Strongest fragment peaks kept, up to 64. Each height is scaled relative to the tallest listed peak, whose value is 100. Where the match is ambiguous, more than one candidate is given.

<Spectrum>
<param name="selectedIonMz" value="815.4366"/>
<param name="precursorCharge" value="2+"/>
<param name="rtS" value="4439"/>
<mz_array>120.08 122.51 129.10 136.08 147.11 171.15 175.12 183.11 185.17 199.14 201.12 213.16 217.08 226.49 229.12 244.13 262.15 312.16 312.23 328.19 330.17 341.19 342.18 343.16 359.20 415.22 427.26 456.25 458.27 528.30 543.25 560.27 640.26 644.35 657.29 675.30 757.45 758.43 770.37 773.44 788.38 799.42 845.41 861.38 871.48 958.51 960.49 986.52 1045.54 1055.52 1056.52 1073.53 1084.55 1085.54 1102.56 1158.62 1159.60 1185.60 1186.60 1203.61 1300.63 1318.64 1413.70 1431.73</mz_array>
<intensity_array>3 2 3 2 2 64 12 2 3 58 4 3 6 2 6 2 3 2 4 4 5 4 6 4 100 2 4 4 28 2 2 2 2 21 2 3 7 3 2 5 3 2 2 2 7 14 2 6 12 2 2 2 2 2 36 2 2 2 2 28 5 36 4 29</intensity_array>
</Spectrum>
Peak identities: [(171.15, "a2"), (175.12, "y1"), (185.17, "int. VL-CO"), (199.14, "b2"), (201.12, "int. LD-CO"), (213.16, "int. VL"), (217.08, "int. DT"), (229.12, "int. LD"), (262.15, "y2"), (312.16, "int. LDT-H2O"), (312.23, "b3"), (328.19, "int. VLD"), (330.17, "int. LDT"), (341.19, "y3-H2O"), (342.18, "y3-NH3"), (359.20, "y3"), (427.26, "b4"), (458.27, "y4"), (528.30, "b5"), (644.35, "y5"), (871.48, "y7"), (958.51, "y8"), (986.52, "b10"), (1045.54, "y9"), (1084.55, "y10-H2O"), (1085.54, "y10-NH3"), (1102.56, "y10"), (1185.60, "y11-H2O"), (1186.60, "y11-NH3"), (1203.61, "y11"), (1300.63, "y12-H2O"), (1318.64, "y12"), (1413.70, "y13-H2O"), (1431.73, "y13")]
Putative peptide: VVLDTGSSNLWVPSR, probability 99%
Modifications: none | Calculated mass: 1628.8522 Da | Precursor mass error: +3.9 ppm | Bonds covered: 12 of 14 | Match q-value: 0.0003 | Observed mass: 1628.859 Da | Stretches of unproven order: N9-L10

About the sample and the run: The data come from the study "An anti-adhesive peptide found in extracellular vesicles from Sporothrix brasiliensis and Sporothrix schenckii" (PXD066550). The sample originates from Sporothrix sp. Enzyme used for proteolysis: trypsin. Acquired on Orbitrap Exploris 480 with HCD.